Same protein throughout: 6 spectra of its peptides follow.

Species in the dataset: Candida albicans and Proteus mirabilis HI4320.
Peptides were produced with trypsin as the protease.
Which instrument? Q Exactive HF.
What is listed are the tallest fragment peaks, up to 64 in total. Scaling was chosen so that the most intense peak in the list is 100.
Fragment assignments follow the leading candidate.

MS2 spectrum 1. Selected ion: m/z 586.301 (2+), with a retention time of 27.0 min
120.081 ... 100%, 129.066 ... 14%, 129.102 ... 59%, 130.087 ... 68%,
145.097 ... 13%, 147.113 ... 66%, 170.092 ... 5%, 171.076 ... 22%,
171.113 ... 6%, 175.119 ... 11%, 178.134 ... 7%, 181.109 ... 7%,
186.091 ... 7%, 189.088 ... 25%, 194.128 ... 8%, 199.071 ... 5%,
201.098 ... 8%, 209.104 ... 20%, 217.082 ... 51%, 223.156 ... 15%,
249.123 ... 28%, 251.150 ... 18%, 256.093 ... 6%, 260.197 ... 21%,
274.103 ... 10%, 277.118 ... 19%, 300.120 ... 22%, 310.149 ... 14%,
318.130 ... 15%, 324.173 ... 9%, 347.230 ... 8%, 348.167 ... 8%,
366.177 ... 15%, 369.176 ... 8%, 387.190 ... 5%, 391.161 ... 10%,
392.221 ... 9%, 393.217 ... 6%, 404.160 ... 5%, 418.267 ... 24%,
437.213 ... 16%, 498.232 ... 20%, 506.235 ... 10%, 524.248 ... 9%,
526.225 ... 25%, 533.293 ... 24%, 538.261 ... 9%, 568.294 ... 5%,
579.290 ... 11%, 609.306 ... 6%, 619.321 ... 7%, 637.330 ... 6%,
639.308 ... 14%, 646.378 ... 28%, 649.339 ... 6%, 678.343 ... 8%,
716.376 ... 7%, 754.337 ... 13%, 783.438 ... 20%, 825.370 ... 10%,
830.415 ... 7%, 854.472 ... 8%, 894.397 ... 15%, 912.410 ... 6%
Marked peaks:
- 129.102: y1-H2O
- 130.087: y1-NH3
- 147.113: y1
- 181.109: internal-AH-CO
- 189.088: a2
- 199.071: b2-H2O
- 209.104: internal-AH
- 217.082: b2
- 223.156: internal-HL-CO
- 251.150: internal-HL
- 256.093: internal-DAS-H2O
- 260.197: y2
- 274.103: internal-DAS
- 300.120: b3-H2O
- 310.149: internal-TAH
- 318.130: b3
- 347.230: y3
- 366.177: internal-HLD
- 387.190: internal-LDAS
- 392.221: y7²⁺
- 418.267: y4
- 437.213: internal-AHLD
- 498.232: a5
- 526.225: b5
- 533.293: y5
- 639.308: b6
- 646.378: y6
- 754.337: b7
- 783.438: y7
- 825.370: b8
- 854.472: y8
- 894.397: b9-H2O
- 912.410: b9
Match: TDTAHLDASLK
How sure: 0.99
Other contenders: none

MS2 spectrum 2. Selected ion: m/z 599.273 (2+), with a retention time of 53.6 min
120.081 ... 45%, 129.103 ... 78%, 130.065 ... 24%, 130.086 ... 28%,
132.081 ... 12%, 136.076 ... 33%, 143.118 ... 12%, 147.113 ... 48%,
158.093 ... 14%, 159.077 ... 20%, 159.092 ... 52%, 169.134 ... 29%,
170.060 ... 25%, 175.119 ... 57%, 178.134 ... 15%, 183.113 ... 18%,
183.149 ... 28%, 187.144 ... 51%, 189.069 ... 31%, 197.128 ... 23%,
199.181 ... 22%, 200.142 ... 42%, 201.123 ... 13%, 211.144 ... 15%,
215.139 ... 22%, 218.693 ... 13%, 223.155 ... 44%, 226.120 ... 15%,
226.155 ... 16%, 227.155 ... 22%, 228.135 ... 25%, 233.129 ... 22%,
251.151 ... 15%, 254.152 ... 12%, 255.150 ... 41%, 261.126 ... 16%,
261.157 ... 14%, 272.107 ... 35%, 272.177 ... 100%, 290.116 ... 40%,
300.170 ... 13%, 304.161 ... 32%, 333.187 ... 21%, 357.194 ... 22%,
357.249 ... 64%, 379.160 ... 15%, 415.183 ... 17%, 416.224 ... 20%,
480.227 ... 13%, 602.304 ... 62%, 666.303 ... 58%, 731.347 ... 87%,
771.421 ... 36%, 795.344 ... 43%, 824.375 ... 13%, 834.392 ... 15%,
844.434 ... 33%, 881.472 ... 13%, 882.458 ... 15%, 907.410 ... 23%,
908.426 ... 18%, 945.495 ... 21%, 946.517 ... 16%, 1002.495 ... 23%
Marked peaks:
- 158.093: y1-NH3
- 159.092: Imm-W
- 175.119: y1
- 189.069: b2
- 272.107: b3-H2O
- 290.116: b3
- 333.187: y3
- 416.224: y4-CH4SO
- 480.227: y4
- 602.304: y5-CH4SO
- 666.303: y5
- 731.347: y6-CH4SO
- 795.344: y6
- 844.434: y7-CH4SO
- 908.426: y7
- 1002.495: y9-CH4SO
Match: MGTIEWM(ox)GTR
How sure: 0.99
Other contenders: none

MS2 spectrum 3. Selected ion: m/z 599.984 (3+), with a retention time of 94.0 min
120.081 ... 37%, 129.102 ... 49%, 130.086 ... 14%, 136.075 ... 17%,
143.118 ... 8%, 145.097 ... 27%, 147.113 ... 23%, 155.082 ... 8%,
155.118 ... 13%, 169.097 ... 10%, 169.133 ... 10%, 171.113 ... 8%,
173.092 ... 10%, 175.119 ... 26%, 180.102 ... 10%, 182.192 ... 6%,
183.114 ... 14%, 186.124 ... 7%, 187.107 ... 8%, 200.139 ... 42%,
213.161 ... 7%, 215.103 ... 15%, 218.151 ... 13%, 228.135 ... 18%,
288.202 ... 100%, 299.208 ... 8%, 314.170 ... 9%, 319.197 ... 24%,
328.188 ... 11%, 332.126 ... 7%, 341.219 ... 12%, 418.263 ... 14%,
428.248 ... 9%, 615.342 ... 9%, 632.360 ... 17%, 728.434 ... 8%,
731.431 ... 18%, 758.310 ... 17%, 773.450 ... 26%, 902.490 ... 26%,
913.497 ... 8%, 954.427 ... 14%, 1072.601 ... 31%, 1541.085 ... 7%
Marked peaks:
- 120.081: Imm-F
- 129.102: y1-H2O
- 130.086: y1-NH3
- 145.097: a2
- 147.113: y1
- 155.082: b2-H2O
- 173.092: b2
- 200.139: y2-H2O
- 218.151: y2
- 314.170: internal-VDV
- 319.197: y3
- 328.188: internal-IVD
- 418.263: y4
- 632.360: y6
- 731.431: y7
- 758.310: b7
- 954.427: b9
Match: TAFEHDGPVIVDVVTAK
How sure: 0.99
Other contenders: none
Apparently also in the isolation window: KGIESVLADLR (2+, m/z 600.85): y1 175.119, b2 186.124, y2 288.202, b3 299.208, b4 428.248, y7 773.450, y8 902.490, b9 913.497, y10 1072.601

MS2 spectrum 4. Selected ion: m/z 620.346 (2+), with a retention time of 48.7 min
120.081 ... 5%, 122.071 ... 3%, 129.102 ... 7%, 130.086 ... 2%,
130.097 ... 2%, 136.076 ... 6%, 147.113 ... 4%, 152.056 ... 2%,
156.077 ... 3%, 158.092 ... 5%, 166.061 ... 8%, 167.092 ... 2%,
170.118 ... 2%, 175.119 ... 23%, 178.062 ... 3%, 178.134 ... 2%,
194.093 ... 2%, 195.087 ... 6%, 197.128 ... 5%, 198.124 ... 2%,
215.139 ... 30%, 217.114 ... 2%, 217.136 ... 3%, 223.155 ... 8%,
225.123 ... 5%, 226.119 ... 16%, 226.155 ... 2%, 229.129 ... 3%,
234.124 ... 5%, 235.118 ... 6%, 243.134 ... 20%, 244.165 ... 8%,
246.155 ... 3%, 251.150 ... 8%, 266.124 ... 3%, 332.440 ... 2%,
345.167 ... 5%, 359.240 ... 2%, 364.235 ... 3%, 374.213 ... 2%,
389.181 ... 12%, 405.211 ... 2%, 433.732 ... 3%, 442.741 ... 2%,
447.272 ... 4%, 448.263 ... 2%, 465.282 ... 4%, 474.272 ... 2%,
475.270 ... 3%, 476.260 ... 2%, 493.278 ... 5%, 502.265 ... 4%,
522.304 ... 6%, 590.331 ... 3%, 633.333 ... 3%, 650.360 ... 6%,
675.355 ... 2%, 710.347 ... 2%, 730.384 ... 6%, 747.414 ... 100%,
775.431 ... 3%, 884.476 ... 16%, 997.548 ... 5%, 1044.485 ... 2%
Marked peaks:
- 136.076: Imm-Y
- 158.092: y1-NH3
- 175.119: y1
- 198.124: internal-PQ-CO
- 215.139: a2
- 223.155: internal-IH-CO
- 225.123: b2-H2O
- 226.119: internal-PQ
- 229.129: y2-NH3
- 235.118: internal-HP
- 243.134: b2
- 246.155: y2
- 251.150: internal-IH
- 359.240: y3
- 364.235: internal-LIH
- 374.213: y6²⁺
- 389.181: internal-PQY
- 405.211: internal-QYL
- 442.741: y7²⁺
- 465.282: a4
- 475.270: b4-H2O
- 476.260: internal-IHPQ
- 493.278: b4
- 502.265: internal-PQYL
- 522.304: y4
- 590.331: b5
- 633.333: y5-NH3
- 650.360: y5
- 730.384: y6-NH3
- 747.414: y6
- 884.476: y7
Match: ELIHPQYLAR
How sure: 0.99
Other contenders: none

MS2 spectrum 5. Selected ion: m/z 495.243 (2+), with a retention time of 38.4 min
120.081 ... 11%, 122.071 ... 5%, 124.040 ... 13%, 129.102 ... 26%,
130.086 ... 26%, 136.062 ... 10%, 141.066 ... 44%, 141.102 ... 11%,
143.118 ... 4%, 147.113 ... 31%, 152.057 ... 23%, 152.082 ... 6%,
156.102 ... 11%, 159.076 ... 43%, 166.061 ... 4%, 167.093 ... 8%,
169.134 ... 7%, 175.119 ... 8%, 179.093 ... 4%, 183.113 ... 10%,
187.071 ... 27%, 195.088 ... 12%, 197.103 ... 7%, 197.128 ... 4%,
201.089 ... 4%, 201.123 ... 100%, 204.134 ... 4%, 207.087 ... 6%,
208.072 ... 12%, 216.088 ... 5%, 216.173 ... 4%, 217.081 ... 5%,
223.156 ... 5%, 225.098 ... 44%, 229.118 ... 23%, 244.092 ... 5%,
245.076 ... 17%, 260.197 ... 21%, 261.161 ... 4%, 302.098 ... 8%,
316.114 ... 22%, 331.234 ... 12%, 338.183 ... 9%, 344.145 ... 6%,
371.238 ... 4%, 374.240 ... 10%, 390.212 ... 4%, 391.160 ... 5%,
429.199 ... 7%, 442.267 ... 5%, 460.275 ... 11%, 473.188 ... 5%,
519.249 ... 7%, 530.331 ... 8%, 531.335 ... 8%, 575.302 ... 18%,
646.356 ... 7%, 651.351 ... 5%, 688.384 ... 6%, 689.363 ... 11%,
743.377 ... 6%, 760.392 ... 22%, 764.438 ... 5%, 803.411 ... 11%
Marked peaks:
- 129.102: y1-H2O
- 130.086: y1-NH3
- 147.113: y1
- 159.076: a2
- 187.071: b2
- 260.197: y2
- 302.098: b3
- 316.114: internal-DEA
- 331.234: y3
- 344.145: internal-DLD
- 429.199: internal-LDEA
- 442.267: y4-H2O
- 460.275: y4
- 473.188: internal-EDLD
- 575.302: y5
- 688.384: y6
- 803.411: y7
Match: GEDLDEALK
How sure: 0.99
Other contenders: none

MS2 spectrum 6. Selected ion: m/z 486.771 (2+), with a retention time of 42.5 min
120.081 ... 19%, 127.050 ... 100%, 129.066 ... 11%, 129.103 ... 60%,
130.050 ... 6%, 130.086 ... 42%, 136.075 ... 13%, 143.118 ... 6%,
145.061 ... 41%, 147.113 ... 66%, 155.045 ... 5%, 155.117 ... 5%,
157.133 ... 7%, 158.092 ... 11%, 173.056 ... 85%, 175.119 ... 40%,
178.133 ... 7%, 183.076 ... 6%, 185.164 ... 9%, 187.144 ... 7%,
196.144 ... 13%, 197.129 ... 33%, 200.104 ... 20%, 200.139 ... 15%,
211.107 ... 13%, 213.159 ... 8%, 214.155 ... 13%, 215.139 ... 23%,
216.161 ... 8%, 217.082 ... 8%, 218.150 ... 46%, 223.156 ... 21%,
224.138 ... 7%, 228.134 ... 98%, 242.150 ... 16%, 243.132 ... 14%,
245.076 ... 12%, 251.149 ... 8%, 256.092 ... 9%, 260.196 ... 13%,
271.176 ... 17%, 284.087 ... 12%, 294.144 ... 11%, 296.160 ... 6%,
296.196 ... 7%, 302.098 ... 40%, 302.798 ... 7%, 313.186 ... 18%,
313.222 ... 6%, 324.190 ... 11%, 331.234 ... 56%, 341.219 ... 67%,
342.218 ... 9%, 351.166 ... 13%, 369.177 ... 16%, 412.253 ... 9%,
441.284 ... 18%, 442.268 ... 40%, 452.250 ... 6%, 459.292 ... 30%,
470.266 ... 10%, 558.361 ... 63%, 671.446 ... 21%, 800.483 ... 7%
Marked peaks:
- 129.103: y1-H2O
- 130.086: y1-NH3
- 145.061: a2
- 147.113: y1
- 155.045: b2-H2O
- 173.056: b2
- 200.139: y2-H2O
- 218.150: y2
- 284.087: b3-H2O
- 302.098: b3
- 313.186: internal-QLA
- 313.222: y3-H2O
- 331.234: y3
- 341.219: internal-IVQ
- 412.253: internal-VQLA
- 441.284: y4-H2O
- 442.268: y4-NH3
- 459.292: y4
- 558.361: y5
- 671.446: y6
- 800.483: y7
Match: GDEIVQLAK
How sure: 0.99
Other contenders: none

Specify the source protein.
Pyruvate dehydrogenase [ubiquinone] (poxB, B4F191, Proteus mirabilis).

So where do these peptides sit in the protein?
MGTIEWMGTR (40-49), TDTAHLDASLK (328-338), ELIHPQYLAR (357-366), GEDLDEALK (506-514), TAFEHDGPVIVDVVTAK (515-531), GDEIVQLAK (561-569).

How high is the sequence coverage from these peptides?
66 of 574 residues covered (11%).